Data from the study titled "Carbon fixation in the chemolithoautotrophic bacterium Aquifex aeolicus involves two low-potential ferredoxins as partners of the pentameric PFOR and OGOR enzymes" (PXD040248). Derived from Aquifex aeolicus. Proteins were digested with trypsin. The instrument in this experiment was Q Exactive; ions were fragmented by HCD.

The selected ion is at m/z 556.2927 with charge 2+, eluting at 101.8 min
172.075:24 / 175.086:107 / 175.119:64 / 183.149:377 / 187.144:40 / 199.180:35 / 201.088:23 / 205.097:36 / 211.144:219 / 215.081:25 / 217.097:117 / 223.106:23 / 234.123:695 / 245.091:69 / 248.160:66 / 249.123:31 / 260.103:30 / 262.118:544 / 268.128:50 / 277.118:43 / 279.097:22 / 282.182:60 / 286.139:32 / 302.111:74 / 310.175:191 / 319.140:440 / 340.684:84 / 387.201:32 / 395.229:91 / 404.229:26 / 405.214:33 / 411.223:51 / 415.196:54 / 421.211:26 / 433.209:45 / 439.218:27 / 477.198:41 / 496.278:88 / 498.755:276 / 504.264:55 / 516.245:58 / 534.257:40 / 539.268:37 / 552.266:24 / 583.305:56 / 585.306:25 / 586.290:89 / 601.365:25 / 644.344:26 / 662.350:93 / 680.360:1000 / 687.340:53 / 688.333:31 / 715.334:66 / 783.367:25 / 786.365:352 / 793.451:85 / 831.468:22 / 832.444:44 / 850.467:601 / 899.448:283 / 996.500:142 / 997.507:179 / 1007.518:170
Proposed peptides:
1. NFGLPSTFTK (confident)
Mods: none
Formula: C52H78N12O15
Calculated monoisotopic mass: 1110.5710 Da
Intensity explained: 62%
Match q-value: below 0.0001
From protein: Fumarate reductase iron-sulfur subunit (frdB2, O66892)
Protein's organism: Aquifex aeolicus
Observed mass: 1110.571 Da
Fragment assignments:
172.075:24 [?] / 175.086:107 [?] / 175.119:64 [?] / 183.149:377 [int(LP-28)] / 187.144:40 [?] / 199.180:35 [?] / 201.088:23 [?] / 205.097:36 [int(FG)] / 211.144:219 [int(LP)] / 215.081:25 [?] / 217.097:117 [?] / 223.106:23 [?] / 234.123:695 [a_2] / 245.091:69 [b_2-17] / 248.160:66 [y_2] / 249.123:31 [int(TF)] / 260.103:30 [?] / 262.118:544 [b_2] / 268.128:50 [int(PST-18)] / 277.118:43 [?] / 279.097:22 [?] / 282.182:60 [?] / 286.139:32 [int(PST)] / 302.111:74 [b_3-17] / 310.175:191 [?] / 319.140:440 [b_3] / 340.684:84 [y_6^2] / 387.201:32 [?] / 395.229:91 [y_3] / 404.229:26 [?] / 405.214:33 [?] / 411.223:51 [?] / 415.196:54 [b_4-17] / 421.211:26 [?] / 433.209:45 [int(PSTF)] / 439.218:27 [?] / 477.198:41 [?] / 496.278:88 [y_4] / 498.755:276 [?] / 504.264:55 [?] / 516.245:58 [?] / 534.257:40 [int(PSTFT)] / 539.268:37 [?] / 552.266:24 [?] / 583.305:56 [y_5] / 585.306:25 [?] / 586.290:89 [?] / 601.365:25 [?] / 644.344:26 [?] / 662.350:93 [y_6-18] / 680.360:1000 [y_6] / 687.340:53 [?] / 688.333:31 [?] / 715.334:66 [?] / 783.367:25 [?] / 786.365:352 [?] / 793.451:85 [y_7] / 831.468:22 [?] / 832.444:44 [?] / 850.467:601 [y_8] / 899.448:283 [?] / 996.500:142 [?] / 997.507:179 [?] / 1007.518:170 [?]